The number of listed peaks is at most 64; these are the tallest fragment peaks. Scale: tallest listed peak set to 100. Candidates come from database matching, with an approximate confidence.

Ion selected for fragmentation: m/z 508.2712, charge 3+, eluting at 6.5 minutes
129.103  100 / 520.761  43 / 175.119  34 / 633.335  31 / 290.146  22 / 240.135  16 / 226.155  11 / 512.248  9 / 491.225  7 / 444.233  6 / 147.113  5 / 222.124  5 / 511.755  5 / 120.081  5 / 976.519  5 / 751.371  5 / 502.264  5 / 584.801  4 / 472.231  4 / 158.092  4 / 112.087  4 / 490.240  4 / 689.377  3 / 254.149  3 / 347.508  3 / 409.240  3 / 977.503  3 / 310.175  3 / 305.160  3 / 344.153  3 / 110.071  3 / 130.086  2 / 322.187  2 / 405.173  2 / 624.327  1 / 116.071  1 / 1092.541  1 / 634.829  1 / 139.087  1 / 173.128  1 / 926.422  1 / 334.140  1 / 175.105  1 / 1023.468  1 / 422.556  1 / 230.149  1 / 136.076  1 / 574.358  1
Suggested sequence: EKPKPPLGRDDDR
Probability correct: 99%
Error: +1.2 ppm
Matched intensity: 50%
Source protein: LOC72520 protein (LOC72520, Q811J2)
Position in protein: 169-181
Order taken from the database: E1-K2, P3-K4, P6-D10
Fragment matches:
| m/z | ion |
|---|---|
| 112.09 | imm(R-NH3) |
| 158.09 | y1-NH3 |
| 175.12 | y1 |
| 226.16 | internal KP |
| 230.15 | a2 |
| 240.14 | b2-H2O |
| 290.15 | y2 |
| 405.17 | y3 |
| 422.56 | y11^3 |
| 472.23 | y8^2 |
| 502.26 | precursor-H2O^3 |
| 511.76 | y9-H2O^2 |
| 512.25 | y9-NH3^2 |
| 520.76 | y9^2 |
| 624.33 | y11-H2O^2 |
| 633.34 | y11^2 |

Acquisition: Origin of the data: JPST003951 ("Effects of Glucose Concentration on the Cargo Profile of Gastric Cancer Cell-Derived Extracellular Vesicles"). The sample was obtained from Mus musculus. Recorded for this sample: strain: GAN-KP gastric cancer cells; material: extracellular vesicles from conditioned medium. Proteolytic enzyme: trypsin. Spectra from Q Exactive.